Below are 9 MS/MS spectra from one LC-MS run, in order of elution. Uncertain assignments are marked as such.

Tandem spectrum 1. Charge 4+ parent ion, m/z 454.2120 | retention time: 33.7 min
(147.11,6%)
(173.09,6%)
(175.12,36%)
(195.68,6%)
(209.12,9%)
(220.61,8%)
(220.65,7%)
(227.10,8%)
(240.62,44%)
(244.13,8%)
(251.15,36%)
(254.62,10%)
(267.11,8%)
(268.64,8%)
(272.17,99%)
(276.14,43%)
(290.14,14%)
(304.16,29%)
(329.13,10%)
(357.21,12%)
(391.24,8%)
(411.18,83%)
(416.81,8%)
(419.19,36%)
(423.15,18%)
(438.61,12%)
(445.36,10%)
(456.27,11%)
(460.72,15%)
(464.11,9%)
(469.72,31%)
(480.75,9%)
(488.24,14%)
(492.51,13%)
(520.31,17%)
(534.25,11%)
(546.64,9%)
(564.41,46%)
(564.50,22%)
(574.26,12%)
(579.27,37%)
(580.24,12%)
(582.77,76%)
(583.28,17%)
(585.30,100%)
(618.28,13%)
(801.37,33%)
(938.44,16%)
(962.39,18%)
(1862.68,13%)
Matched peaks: 175.12 -> y1 +R, 272.17 -> y2 +P, 488.24 -> y4 +SE, 585.30 -> y5 +P, 801.37 -> y7 +TD, 938.44 -> y8 +H, 469.72 -> y8²⁺, 582.77 -> y10²⁺ +PE, 618.28 -> y11²⁺ +A, 251.15 -> b2 +LH, 411.18 -> b3 +C[Carbamidomethyl], 254.62 -> b4²⁺ +P, 579.27 -> b5 +A, 290.14 -> b5²⁺, 460.72 -> y8-H2O²⁺, 574.26 -> y10-NH3²⁺, 227.10 -> PE internal, 267.11 -> EH internal, 329.13 -> C[Carbamidomethyl]PA internal
Rank 1: LHC[Carbamidomethyl]PAAPEHTDPSEPR
Confidence in the match: 0.99
Modified residues: carbamidomethylation on C3

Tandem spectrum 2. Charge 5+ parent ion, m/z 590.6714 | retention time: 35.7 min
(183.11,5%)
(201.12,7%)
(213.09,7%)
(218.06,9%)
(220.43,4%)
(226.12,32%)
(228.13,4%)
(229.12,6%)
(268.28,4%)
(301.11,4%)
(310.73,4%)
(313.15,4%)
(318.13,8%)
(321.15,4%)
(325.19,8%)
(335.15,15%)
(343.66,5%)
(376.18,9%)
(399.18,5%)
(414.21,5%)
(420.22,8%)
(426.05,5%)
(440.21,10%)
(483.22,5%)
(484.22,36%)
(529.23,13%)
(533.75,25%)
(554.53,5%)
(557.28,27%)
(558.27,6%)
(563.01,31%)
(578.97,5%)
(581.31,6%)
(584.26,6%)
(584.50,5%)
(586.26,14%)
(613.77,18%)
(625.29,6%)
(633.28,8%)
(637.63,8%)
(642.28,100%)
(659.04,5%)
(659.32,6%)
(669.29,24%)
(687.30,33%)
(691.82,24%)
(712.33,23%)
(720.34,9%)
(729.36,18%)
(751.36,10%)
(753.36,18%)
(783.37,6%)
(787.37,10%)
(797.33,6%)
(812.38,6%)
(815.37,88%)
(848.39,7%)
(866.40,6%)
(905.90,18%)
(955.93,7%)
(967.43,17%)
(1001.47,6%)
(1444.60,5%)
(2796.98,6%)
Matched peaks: 420.22 -> y4, 557.28 -> y5 +H, 751.36 -> y7 +GH, 376.18 -> y7²⁺, 866.40 -> y8 +D, 967.43 -> y9 +T, 484.22 -> y9²⁺, 533.75 -> y10²⁺ +V, 613.77 -> y11²⁺ +C[Carbamidomethyl], 642.28 -> y12²⁺ +G, 691.82 -> y13²⁺ +V, 848.39 -> y16²⁺ +GQQ, 905.90 -> y17²⁺ +N[Deamidated], 712.33 -> y20³⁺ +PQV, 414.21 -> b3 +RQE, 529.23 -> b4 +D, 586.26 -> b5 +G, 687.30 -> b6 +T, 815.37 -> b7 +Q, 720.34 -> b13²⁺, 633.28 -> y12-H2O²⁺, 669.29 -> b6-H2O, 335.15 -> b6-H2O²⁺, 399.18 -> b7-H2O²⁺, 787.37 -> a7, 183.11 -> VT-H2O internal, 201.12 -> VT internal, 218.06 -> GC[Carbamidomethyl] internal, 226.12 -> QP internal, 228.13 -> QV internal, 325.19 -> PQV internal, 440.21 -> PQVN[Deamidated] internal
Rank 1: RQEDGTQPQVN[Deamidated]GQQVGC[Carbamidomethyl]VTDGHHASSR
Confidence in the match: 0.95
Modified residues: deamidation on N11 and carbamidomethylation on C17

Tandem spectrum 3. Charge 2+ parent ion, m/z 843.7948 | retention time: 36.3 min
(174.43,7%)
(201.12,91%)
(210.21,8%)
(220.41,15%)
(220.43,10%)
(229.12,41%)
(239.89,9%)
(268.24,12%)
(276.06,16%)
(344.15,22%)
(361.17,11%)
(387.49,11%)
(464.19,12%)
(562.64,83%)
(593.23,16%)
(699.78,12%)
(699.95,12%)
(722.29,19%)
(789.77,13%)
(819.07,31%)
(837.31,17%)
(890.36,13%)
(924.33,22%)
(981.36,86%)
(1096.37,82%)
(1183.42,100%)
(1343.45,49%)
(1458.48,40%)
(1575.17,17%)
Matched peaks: 464.19 -> y3 +EC[Carbamidomethyl]R, 593.23 -> y4 +E, 722.29 -> y5 +E, 837.31 -> y6 +D, 924.33 -> y7 +S, 981.36 -> y8 +G, 1096.37 -> y9 +D, 1183.42 -> y10 +S, 1343.45 -> y11 +C[Carbamidomethyl], 1458.48 -> y12 +D, 229.12 -> b2 +DL, 344.15 -> b3 +D, 201.12 -> a2, 276.06 -> DC[Carbamidomethyl] internal
Rank 1: DLDC[Carbamidomethyl]SDGSDEEEC[Carbamidomethyl]R
Confidence in the match: 0.99
Modified residues: carbamidomethylation on C4 and carbamidomethylation on C13

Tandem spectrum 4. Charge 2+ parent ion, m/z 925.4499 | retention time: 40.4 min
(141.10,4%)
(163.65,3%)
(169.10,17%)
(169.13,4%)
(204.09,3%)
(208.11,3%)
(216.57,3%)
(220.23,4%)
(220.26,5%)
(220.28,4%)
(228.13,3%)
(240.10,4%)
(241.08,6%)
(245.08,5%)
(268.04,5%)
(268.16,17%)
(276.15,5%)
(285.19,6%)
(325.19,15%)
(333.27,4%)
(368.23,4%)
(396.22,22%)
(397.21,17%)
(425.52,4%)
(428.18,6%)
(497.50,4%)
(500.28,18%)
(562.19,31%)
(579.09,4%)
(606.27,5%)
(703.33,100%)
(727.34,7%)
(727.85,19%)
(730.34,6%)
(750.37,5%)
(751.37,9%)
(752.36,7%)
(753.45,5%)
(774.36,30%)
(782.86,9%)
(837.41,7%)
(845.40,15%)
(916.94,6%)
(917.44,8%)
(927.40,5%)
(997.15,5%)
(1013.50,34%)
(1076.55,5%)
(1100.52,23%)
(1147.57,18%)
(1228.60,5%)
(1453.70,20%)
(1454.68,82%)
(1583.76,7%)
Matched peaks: 276.15 -> y2 +EK, 606.27 -> y6, 703.33 -> y7 +P, 774.36 -> y8 +A, 845.40 -> y9 +A, 1013.50 -> y11 +PA, 1100.52 -> y12 +S, 1228.60 -> y13 +Q, 1454.68 -> y15 +PQ[Deamidated], 727.85 -> y15²⁺, 169.10 -> b2 +AP, 268.16 -> b3 +V, 396.22 -> b4 +Q, 750.37 -> b7 +PQ[Deamidated]Q, 837.41 -> b8 +S, 1076.55 -> b11 +PAA, 1147.57 -> b12 +A, 782.86 -> y16-H2O²⁺, 917.44 -> b9-NH3, 141.10 -> a2, 368.23 -> a4, 916.94 -> prec-NH3²⁺, 228.13 -> VQ internal, 245.08 -> DE internal, 325.19 -> PVQ internal, 428.18 -> PGGTD internal
Rank 1: APVQPQ[Deamidated]QSPAAAPGGTDEK
Confidence in the match: 0.75
Other possibilities: APVQ[Deamidated]PQQSPAAAPGGTDEK [0.15]; APVQPQQ[Deamidated]SPAAAPGGTDEK [0.10]
The site of the modification is ambiguous.

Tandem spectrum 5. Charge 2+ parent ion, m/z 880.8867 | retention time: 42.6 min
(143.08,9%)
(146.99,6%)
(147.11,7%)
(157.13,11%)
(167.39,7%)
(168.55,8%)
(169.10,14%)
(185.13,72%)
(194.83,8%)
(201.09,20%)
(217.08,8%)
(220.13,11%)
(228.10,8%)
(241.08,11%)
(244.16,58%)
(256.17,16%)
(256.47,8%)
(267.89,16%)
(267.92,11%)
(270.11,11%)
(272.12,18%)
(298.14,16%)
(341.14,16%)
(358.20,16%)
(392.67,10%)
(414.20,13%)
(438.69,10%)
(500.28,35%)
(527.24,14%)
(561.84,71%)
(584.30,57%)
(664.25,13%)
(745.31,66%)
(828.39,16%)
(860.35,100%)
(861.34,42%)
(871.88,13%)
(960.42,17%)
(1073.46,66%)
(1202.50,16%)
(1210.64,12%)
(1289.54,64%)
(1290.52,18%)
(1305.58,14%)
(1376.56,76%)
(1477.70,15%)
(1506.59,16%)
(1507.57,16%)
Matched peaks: 147.11 -> y1 +K, 244.16 -> y2 +P, 745.31 -> y6, 860.35 -> y7 +D, 1073.46 -> y9 +NV, 1202.50 -> y10 +E, 1289.54 -> y11 +S, 1376.56 -> y12 +S, 185.13 -> b2 +IA, 256.17 -> b3 +A, 157.13 -> a2, 871.88 -> prec-H2O²⁺, 143.08 -> AA internal, 201.09 -> AE internal, 217.08 -> ES internal, 272.12 -> AAE internal
Rank 1: IAAESSENVDC[Carbamidomethyl]PEN[Deamidated]PK
Confidence in the match: 0.80
Other possibilities: IAAESSEN[Deamidated]VDC[Carbamidomethyl]PENPK [0.15]
The site of the modification is ambiguous.

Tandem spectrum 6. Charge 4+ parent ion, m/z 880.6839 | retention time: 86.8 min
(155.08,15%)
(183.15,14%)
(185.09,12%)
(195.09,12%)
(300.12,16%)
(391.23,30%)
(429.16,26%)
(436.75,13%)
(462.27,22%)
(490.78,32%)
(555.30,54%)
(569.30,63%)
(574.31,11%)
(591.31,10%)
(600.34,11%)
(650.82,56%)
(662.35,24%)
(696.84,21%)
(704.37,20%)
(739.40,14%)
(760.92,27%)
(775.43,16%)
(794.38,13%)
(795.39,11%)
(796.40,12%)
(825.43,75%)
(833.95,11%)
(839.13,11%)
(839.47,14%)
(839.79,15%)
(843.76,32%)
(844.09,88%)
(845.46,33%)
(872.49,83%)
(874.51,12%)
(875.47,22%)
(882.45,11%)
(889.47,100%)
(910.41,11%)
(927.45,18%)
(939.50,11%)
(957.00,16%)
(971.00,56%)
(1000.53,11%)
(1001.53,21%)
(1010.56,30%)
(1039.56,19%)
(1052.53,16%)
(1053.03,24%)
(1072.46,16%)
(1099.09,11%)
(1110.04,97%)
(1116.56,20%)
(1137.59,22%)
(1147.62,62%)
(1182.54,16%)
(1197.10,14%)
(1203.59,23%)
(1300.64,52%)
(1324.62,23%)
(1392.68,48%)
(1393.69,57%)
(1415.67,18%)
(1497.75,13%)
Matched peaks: 391.23 -> y3 +PFK, 462.27 -> y4 +A, 591.31 -> y5 +E, 662.35 -> y6 +A, 872.49 -> y8 +PI, 436.75 -> y8²⁺, 1001.53 -> y9 +E, 1116.56 -> y10 +D, 1203.59 -> y11 +S, 1300.64 -> y12 +P, 650.82 -> y12²⁺, 1415.67 -> y13 +D, 1010.56 -> b9, 1147.62 -> b10 +H, 574.31 -> b10²⁺, 704.37 -> b12²⁺ +PY, 760.92 -> b13²⁺ +L, 825.43 -> b14²⁺ +E, 889.47 -> b15²⁺ +Q, 971.00 -> b16²⁺ +Y, 1052.53 -> b17²⁺ +Y, 1110.04 -> b18²⁺ +D, 185.09 -> PS internal, 300.12 -> DPS internal, 429.16 -> PSDE internal, 794.38 -> PYLEQY internal, 1053.03 -> b17²⁺+i
Rank 1: RIEVEQALAHPYLEQYYDPSDEPIAEAPFK selected as M+1
Confidence in the match: 0.90
Modified residues: none

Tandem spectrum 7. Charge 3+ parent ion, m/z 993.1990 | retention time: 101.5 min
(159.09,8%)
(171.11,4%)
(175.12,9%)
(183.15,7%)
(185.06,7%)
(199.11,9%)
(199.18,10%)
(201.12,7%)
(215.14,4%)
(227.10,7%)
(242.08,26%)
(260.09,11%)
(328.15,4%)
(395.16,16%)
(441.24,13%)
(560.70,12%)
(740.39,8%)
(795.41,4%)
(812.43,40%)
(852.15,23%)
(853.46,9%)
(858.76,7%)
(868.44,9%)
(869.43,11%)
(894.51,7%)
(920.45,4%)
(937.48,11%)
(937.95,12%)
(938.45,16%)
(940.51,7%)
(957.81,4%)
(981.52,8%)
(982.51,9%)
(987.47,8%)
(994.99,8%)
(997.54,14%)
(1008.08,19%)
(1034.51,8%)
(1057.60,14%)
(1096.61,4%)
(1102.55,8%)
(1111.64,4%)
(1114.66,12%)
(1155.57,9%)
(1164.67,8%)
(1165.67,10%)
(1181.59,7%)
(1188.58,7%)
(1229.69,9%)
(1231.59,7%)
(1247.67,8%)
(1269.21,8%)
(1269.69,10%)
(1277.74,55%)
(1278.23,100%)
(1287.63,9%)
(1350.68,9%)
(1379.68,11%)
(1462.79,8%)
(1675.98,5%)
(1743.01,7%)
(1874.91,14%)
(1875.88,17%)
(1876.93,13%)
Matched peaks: 175.12 -> y1 +R, 812.43 -> y7, 940.51 -> y8 +K, 997.54 -> y9 +G, 1247.67 -> y11 +HL, 1462.79 -> y13 +SQ, 894.51 -> y16²⁺ +IVL, 1008.08 -> y18²⁺ +NL, 1057.60 -> y19²⁺ +V, 1164.67 -> y21²⁺ +TL, 1277.74 -> y23²⁺ +PE, 260.09 -> b3 +DSG, 795.41 -> y7-NH3, 1229.69 -> y11-H2O, 1269.21 -> y23-NH3²⁺, 185.06 -> b2-H2O, 242.08 -> b3-H2O, 981.52 -> b18-H2O²⁺, 328.15 -> PET internal, 441.24 -> PETL internal
Rank 1: DSGYPETLVNLIVLSQHLGKPPEVTNR selected as M+1
Confidence in the match: 0.90
Modified residues: none

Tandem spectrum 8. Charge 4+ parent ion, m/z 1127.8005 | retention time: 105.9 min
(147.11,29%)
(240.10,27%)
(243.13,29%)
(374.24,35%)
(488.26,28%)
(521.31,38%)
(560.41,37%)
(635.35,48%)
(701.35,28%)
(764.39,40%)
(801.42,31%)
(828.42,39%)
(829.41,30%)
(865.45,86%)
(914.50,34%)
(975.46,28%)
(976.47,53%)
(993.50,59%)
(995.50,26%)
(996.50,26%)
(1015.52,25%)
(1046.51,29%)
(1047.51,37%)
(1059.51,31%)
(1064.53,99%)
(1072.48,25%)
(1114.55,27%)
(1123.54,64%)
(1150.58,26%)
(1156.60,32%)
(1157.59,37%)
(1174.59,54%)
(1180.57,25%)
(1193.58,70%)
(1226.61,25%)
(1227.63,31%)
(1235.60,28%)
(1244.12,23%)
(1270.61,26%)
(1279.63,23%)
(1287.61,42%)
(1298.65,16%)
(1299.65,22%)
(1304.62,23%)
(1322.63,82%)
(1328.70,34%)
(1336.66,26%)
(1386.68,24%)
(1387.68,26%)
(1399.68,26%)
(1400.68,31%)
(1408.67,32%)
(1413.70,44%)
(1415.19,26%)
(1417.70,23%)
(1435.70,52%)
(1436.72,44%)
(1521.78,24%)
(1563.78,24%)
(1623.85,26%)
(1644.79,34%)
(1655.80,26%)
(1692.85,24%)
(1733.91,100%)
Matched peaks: 147.11 -> y1 +K, 374.24 -> y3 +NI, 521.31 -> y4 +F, 635.35 -> y5 +N, 764.39 -> y6 +E, 865.45 -> y7 +T, 993.50 -> y8 +Q, 1064.53 -> y9 +A, 1193.58 -> y10 +E, 1322.63 -> y11 +E, 1435.70 -> y12 +L, 1563.78 -> y13 +Q, 975.46 -> b8, 1046.51 -> b9 +A, 1174.59 -> b10 +K, 1386.68 -> b12 +PD, 828.42 -> b15²⁺ +GLV, 1123.54 -> b21²⁺, 1244.12 -> b23²⁺ +LQ, 1287.61 -> b24²⁺ +S, 1408.67 -> b26²⁺ +LE, 976.47 -> y8-NH3, 488.26 -> y8-H2O²⁺, 1047.51 -> y9-NH3, 1304.62 -> y11-H2O, 1417.70 -> y12-H2O, 1156.60 -> b10-H2O, 1235.60 -> b23-NH3²⁺, 1399.68 -> b26-H2O²⁺, 243.13 -> EL internal, 1157.59 -> b10-H2O+i, 1387.68 -> b12+i
Rank 1: YQGLQQQEAKPDGLVTDSSAELQSLEQQLEEAQTENFNIK selected as M+1
Confidence in the match: 0.90
Modified residues: none

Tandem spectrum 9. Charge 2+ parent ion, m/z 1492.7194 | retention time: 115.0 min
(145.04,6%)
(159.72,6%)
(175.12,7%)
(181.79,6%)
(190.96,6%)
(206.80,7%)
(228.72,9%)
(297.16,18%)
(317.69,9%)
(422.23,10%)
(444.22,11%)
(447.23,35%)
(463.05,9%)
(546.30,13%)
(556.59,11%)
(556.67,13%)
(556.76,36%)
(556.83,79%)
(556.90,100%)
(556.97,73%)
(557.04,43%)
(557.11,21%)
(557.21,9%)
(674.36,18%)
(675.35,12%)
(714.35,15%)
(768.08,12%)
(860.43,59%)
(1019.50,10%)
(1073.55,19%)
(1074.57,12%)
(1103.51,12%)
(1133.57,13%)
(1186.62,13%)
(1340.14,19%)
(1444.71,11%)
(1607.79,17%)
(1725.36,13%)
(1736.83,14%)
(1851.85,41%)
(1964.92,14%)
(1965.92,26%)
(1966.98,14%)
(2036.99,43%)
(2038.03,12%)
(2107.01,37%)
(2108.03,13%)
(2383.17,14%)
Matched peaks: 175.12 -> y1 +R, 447.23 -> y4 +NAS, 546.30 -> y5 +V, 674.36 -> y6 +Q, 860.43 -> y7 +W, 1073.55 -> y9 +NV, 1186.62 -> y10 +L, 1444.71 -> y12 +EE, 1607.79 -> y13 +Y, 1736.83 -> y14 +E, 1851.85 -> y15 +D, 1964.92 -> y16 +L, 2107.01 -> y18 +AA, 1019.50 -> b10, 297.16 -> PAQ internal, 444.22 -> PAQF internal, 1965.92 -> y16+i
Rank 1: GFTPAQFQAALDEYEELNVWQVNASR selected as M+1
Confidence in the match: 0.90
Modified residues: none

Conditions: Species of origin: Homo sapiens. Sample conditions: strain: NB4; material: cells; medium: RPMI-1640; method: label-free nanoLC-MS/MS, Q Exactive, Top10 HCD. The peptides come from proteins digested with trypsin. Spectra were acquired by HCD fragmentation.